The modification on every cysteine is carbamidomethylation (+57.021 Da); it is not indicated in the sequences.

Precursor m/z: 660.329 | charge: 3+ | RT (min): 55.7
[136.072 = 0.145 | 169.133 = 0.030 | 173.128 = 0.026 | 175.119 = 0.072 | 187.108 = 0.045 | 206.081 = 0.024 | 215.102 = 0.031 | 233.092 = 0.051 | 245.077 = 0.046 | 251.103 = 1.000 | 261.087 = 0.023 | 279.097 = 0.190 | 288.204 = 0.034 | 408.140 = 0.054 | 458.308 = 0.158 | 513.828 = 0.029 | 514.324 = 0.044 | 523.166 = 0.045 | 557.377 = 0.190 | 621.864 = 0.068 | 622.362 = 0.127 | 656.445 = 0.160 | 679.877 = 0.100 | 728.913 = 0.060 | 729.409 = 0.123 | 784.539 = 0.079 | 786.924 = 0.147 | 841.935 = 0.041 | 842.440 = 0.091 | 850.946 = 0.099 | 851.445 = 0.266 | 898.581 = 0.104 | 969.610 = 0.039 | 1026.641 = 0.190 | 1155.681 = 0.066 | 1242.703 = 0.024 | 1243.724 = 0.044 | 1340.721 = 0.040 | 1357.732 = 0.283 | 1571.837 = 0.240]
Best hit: DYEDVDSEGANKVVGILR, probability 99%
PTMs: none
Intensity explained: 72%
Bonds covered: 14 of 17
Protein match: Phosphoglucomutase (SMACR_04221, A0A8S8ZTC5)
Taxon: Sordaria macrospora
Cleavage: one end was not made by the enzyme
Order not fixed by the main ion series: D1-Y2, G9-A10, G15-I16
Identified fragments:
251.103  a2
1357.732  y13
1571.837  y15
557.377  y5
1026.641  y10
279.097  b2
656.445  y6
458.308  y4
898.581  y8
850.946  y16++
784.539  y7
175.119  y1
621.864  y12++
1155.681  y11
728.913  y14++
408.140  b3
245.077  int ED
523.166  b4
187.108  int DV-CO
841.935  y16-H2O++
1340.721  y13-NH3
288.204  y2
215.102  int DV
513.828  y10++
261.087  b2-H2O

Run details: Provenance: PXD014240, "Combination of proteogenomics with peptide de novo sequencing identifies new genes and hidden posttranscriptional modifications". The sample was obtained from Sordaria macrospora. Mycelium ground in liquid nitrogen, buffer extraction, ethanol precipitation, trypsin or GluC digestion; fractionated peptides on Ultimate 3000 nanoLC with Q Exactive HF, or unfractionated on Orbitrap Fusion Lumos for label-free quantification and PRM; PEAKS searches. Sample details: strain: R19027 (wild type); genotype: wild type; genome: PRJNA391581; material: mycelium; time: 7 days; medium: BMM liquid medium; method: trypsin digestion, pH 8. Cleavage enzyme: trypsin.